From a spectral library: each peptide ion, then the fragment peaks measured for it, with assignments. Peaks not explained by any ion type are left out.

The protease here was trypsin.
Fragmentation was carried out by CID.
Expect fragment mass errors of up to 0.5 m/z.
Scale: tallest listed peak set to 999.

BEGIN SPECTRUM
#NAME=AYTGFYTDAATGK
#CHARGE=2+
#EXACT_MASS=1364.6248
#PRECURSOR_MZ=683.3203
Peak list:
305.18|21 (y3)
336.12|21 (b3)
447.27|20 (y5)
540.12|48 (b5)
562.39|34 (y6)
566.35|114 (y11^2+)
663.27|76 (y7)
674.38|999 (p-H2O^2+)
703.30|28 (b6)
826.42|119 (y8)
919.33|13 (b8)
973.39|27 (y9)
990.32|14 (b9)
1030.41|50 (y10)
1043.42|26 (b10-H2O)
1061.21|49 (b10)
1131.45|79 (y11)
1144.44|16 (b11-H2O)
END SPECTRUM
Match confidence: 99%

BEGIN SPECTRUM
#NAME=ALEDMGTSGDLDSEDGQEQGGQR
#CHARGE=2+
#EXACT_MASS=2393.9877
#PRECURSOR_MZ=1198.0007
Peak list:
417.32|154 (y4)
545.29|208 (y5)
674.39|222 (y6)
787.47|107 (b8-H2O)
859.48|999 (y8)
860.43|218 (y8 isotope)
974.54|842 (y9)
975.50|152 (y9 isotope)
977.47|150 (b10)
983.89|244 (y19^2+)
1041.48|151 (y20^2+)
1072.58|112 (b11-H2O)
1090.63|120 (b11)
1097.17|188 (y21-H2O^2+)
1103.56|287 (y10)
1106.10|99 (y21^2+)
1173.62|150 (y11-NH3)
1305.57|832 (y12)
1306.69|148 (y12 isotope)
1403.65|178 (b14-H2O)
1418.68|445 (y13)
1419.73|118 (y13 isotope)
1421.73|125 (b14)
1518.63|177 (b15-H2O)
1533.77|224 (y14)
1536.65|300 (b15)
1537.69|144 (b15 isotope)
1590.70|600 (y15)
1591.85|119 (y15 isotope)
1677.70|478 (y16)
1678.78|147 (y16 isotope)
1703.72|137 (b17-H2O)
1721.76|155 (b17)
1835.79|337 (y18)
1836.87|164 (y18 isotope)
1978.81|196 (b19)
END SPECTRUM
Match confidence: 99%